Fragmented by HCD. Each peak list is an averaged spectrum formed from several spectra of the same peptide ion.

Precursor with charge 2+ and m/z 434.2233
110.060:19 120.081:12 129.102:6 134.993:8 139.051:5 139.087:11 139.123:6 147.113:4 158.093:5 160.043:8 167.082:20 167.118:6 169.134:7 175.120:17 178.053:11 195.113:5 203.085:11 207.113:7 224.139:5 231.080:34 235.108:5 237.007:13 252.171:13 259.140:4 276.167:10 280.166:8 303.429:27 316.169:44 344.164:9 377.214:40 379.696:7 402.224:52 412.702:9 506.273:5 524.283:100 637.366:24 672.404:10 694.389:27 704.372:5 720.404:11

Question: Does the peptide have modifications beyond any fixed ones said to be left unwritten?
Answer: Reportable modification: yes; acetylation on the N-terminus.

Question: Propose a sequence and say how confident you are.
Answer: [Acetyl]-MGLFTTR (high)

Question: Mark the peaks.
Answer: 120.081 = immonium F | 158.093 = y(1)-NH3 | 175.120 = y(1) | 203.085 = a(2) | 231.080 = b(2) | 259.140 = y(2)-NH3 | 276.167 = y(2) | 316.169 = a(3) | 344.164 = b(3) | 377.214 = y(3) | 506.273 = y(4)-H2O | 524.283 = y(4) | 637.366 = y(5) | 694.389 = y(6)